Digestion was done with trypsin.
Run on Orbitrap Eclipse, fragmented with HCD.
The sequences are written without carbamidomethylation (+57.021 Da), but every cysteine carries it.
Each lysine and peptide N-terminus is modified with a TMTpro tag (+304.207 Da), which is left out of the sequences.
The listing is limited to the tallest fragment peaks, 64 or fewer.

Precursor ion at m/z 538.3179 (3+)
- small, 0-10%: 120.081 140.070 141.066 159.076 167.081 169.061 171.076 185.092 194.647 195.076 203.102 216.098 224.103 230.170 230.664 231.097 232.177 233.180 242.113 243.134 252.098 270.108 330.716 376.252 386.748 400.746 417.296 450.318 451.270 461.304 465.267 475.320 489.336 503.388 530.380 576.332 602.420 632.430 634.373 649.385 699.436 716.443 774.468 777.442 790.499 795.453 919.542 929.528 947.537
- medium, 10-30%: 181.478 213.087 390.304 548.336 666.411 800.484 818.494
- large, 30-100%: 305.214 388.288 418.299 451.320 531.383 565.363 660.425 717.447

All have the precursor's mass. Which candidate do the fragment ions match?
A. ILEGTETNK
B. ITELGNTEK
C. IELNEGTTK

Final answer: A, ILEGTETNK. Ion types: b and y; matched: 10 for A, 4 for B and 4 for C.

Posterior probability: 99%
Marked peaks: {"b(1)": 418.30, "b(2)": 531.38, "y(1)": 451.32, "b(3)": 660.43, "y(2)": 565.36, "tag ion": 305.21, "b(4)": 717.45, "y(3)": 666.41, "a(1)": 390.30, "b(5)-H2O": 800.48, "b(5)": 818.49, "y(2)-NH3": 548.34, "int. TE-H2O": 213.09, "a(5)": 790.50, "int. GT-H2O": 141.07, "a(3)": 632.43, "b(6)": 947.54, "y(3)-NH3": 649.39, "int. TE-CO": 203.10, "a(2)": 503.39, "y(4)-H2O": 777.44, "int. LE": 243.13, "int. TE": 231.10, "int. GT": 159.08, "y(4)": 795.45, "b(4)-H2O": 699.44, "int. TN": 216.10, "b(6)-H2O": 929.53, "a(6)": 919.54}